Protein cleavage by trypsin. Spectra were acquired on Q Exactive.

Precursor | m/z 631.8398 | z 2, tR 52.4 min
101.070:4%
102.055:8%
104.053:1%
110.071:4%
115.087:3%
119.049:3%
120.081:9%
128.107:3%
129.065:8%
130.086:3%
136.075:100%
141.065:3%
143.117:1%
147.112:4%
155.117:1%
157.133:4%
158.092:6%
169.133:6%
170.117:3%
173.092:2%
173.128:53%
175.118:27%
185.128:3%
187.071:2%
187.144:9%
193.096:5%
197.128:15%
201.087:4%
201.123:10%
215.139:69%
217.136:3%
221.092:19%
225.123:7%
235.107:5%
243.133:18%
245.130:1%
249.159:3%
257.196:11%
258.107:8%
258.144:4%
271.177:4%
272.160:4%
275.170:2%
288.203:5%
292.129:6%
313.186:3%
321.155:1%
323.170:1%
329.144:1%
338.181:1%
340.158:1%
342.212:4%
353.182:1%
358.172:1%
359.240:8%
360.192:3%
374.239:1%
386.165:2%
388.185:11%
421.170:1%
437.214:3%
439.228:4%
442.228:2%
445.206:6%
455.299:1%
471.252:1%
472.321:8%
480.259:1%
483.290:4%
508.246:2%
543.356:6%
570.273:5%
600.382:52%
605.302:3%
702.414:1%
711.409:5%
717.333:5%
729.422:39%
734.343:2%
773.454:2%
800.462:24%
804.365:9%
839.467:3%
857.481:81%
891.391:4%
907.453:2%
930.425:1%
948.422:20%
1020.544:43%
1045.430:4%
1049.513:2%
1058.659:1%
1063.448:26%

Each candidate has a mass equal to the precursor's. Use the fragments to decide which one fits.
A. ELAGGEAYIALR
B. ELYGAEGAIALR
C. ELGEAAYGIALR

ELYGAEGAIALR (B). Compare the matched b and y ions: 6 for A, 11 for B and 7 for C.

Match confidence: confident, 99%
Fragment ions: 175.12 [y1]; 288.20 [y2]; 359.24 [y3]; 472.32 [y4]; 543.36 [y5]; 600.38 [y6]; 729.42 [y7]; 800.46 [y8]; 857.48 [y9]; 1020.54 [y10]; 243.13 [b2]; 158.09 [y1-NH3]; 271.18 [y2-NH3]; 342.21 [y3-NH3]; 455.30 [y4-NH3]; 711.41 [y7-H2O]; 839.47 [y9-H2O]; 225.12 [b2-H2O]; 388.19 [b3-H2O]; 445.21 [b4-H2O]; 102.06 [a1]; 215.14 [a2]; 101.07 [internal-GA-CO]; 129.07 [internal-GA]; 157.13 [internal-AI-CO]; 173.09 [internal-AE-CO]; 185.13 [internal-AI]; 187.07 [internal-EG]; 193.10 [internal-YG-CO]; 201.09 [internal-AE]; 221.09 [internal-YG]; 258.11 [internal-GAE]; 292.13 [internal-YGA]; 313.19 [internal-GAIA]; 329.14 [internal-AEGA]; 421.17 [internal-YGAE]; 136.08 [Y immonium]